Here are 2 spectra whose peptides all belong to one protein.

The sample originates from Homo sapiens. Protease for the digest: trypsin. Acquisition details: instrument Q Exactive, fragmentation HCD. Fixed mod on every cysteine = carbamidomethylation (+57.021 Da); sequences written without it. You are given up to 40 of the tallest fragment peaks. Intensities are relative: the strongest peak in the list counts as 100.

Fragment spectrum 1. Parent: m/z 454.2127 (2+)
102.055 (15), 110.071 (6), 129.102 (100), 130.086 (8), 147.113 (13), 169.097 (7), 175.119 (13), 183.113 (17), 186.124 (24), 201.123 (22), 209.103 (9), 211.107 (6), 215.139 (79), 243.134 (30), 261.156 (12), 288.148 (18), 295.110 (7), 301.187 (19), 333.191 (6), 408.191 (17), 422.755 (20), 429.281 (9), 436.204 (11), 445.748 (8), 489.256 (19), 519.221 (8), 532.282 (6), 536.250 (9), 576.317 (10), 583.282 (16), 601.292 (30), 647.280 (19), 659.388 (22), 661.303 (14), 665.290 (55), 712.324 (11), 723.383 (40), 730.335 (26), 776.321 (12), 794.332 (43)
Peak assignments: {"immonium E": 102.055, "y1-H2O": 129.102, "y1-NH3": 130.086, "y1": 147.113, "a2": 215.139, "b2": 243.134, "y2": 261.156, "y3": 408.191, "y4-NH3": 519.221, "y4": 536.250, "y5-CH4SO": 601.292, "y5": 665.290, "y6-CH4SO": 730.335, "y6-H2O": 776.321, "y6": 794.332}
Assignment: LEEQM(ox)NK, 0.99
Likely interfering peptide: GKFM(ox)KPGK (2+, m/z 454.75): b2 186.124, y3 301.187, b3 333.191, y4 429.281, y5 576.317, y6 723.383

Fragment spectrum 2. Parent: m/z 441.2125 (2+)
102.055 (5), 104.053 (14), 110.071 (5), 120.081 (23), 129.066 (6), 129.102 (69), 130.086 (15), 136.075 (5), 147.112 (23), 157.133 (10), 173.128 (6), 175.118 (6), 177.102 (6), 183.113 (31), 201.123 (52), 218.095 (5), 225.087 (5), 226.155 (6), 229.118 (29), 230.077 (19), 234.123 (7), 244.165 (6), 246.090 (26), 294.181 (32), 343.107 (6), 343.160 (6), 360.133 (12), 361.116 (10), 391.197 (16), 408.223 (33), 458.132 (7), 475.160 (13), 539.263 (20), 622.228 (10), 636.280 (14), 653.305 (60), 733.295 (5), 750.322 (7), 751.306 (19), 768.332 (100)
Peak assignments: {"immonium M": 104.053, "immonium F": 120.081, "y1-H2O": 129.102, "y1-NH3": 130.086, "y1": 147.112, "a2": 201.123, "int(NM-CO)": 218.095, "b2": 229.118, "int(DN)": 230.077, "int(NM)": 246.090, "y2": 294.181, "b3": 343.160, "int(NMN)": 360.133, "int(DNM)": 361.116, "y3-NH3": 391.197, "y3": 408.223, "int(DNMN)": 475.160, "y4": 539.263, "y5-NH3": 636.280, "y5": 653.305, "y6-H2O": 750.322, "y6-NH3": 751.306, "y6": 768.332}
Assignment: LDNMNFK, 0.99

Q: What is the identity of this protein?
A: Dystrophin (DMD, P11532).